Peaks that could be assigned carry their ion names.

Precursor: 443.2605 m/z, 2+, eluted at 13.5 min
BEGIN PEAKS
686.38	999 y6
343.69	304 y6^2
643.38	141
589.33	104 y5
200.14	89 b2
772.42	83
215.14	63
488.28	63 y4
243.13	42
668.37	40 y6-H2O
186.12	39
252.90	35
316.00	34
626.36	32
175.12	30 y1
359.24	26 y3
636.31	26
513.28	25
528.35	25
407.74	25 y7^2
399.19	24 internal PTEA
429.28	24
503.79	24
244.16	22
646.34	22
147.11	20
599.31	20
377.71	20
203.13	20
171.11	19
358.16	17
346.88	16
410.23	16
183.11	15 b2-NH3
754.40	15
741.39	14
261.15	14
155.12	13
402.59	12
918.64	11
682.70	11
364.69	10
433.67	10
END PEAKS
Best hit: AKPTEAIR
Match confidence: secure, 99%
Mods: none
Molecular formula: C38H68N12O12
Precursor error: -1.7 ppm
Bonds covered: 6 of 7
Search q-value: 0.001
Observed mass: 884.506 Da
Residues the ladder does not order: A6-I7

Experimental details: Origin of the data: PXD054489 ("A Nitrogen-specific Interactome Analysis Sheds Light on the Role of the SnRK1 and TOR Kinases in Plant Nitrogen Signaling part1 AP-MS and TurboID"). The sample originates from Arabidopsis thaliana. Experimental condition: strain: PSB-D cell culture; material: cell suspension culture cells. For digestion, trypsin was used. MS used: Q Exactive.